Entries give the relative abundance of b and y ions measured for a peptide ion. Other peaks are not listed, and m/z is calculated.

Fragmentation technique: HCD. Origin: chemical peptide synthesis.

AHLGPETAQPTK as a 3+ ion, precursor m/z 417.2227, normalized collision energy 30
147.113 27 y1
173.110 6 y3²⁺
209.103 30 b2
238.634 14 b5²⁺
248.160 20 y2
303.156 6 b6²⁺
322.187 18 b3
323.182 2 y6²⁺
345.213 100 y3
353.680 6 b7²⁺
379.209 51 b4
473.272 7 y4
476.262 7 b5
544.309 30 y5
605.304 33 b6
645.357 35 y6
706.352 16 b7
774.399 2 y7
777.389 6 b8

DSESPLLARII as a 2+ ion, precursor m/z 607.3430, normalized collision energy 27
132.102 3 y1
203.066 16 b2
245.186 5 y2
332.109 22 b3
398.276 55 y7²⁺
401.287 13 y3
419.141 32 b4
441.792 17 y8²⁺
472.324 35 y4
485.254 8 b9²⁺
506.314 2 y9²⁺
516.194 3 b5
541.796 2 b10²⁺
585.408 22 y5
629.278 4 b6
698.492 8 y6
742.362 5 b7
795.545 100 y7
813.399 2 b8
882.577 29 y8
969.500 5 b9
1011.620 5 y9
1082.584 2 b10

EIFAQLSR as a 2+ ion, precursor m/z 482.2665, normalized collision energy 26
175.119 5 y1
243.134 18 b2
252.150 3 y4²⁺
262.151 19 y2
287.669 2 y5²⁺
361.203 19 y6²⁺
375.235 36 y3
390.202 3 b3
503.294 55 y4
574.331 64 y5
721.399 100 y6

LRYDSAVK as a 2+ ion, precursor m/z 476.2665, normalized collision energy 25
147.113 90 y1
246.181 21 y2
270.192 4 b2
317.218 2 y3
353.680 5 b6²⁺
403.214 2 b7²⁺
404.250 41 y4
419.725 1 y7²⁺
519.277 1 y5
548.283 44 b4
635.315 6 b5
682.341 7 y6
706.352 75 b6
805.420 100 b7

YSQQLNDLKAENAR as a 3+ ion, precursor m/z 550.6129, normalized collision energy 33
175.119 10 y1
246.156 5 y2
251.103 22 b2
344.690 20 y6²⁺
360.199 18 y3
379.161 3 b3
401.233 31 y7²⁺
458.746 11 y8²⁺
489.242 25 y4
507.220 9 b4
515.767 38 y9²⁺
560.279 100 y5
572.309 53 y10²⁺
620.304 2 b5
636.339 37 y11²⁺
688.374 46 y6
700.368 16 y12²⁺
743.884 64 y13²⁺
801.458 23 y7
849.374 1 b7
916.485 14 y8
1030.528 26 y9
1143.612 14 y10
1271.670 4 y11

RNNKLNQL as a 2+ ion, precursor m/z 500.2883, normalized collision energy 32
132.102 9 y1
260.160 19 y2
271.151 9 b2
313.690 16 b5²⁺
370.712 50 b6²⁺
374.203 9 y3
385.194 53 b3
422.238 6 y7²⁺
434.741 34 b7²⁺
513.289 66 b4
626.373 100 b5
740.416 81 b6
868.475 6 b7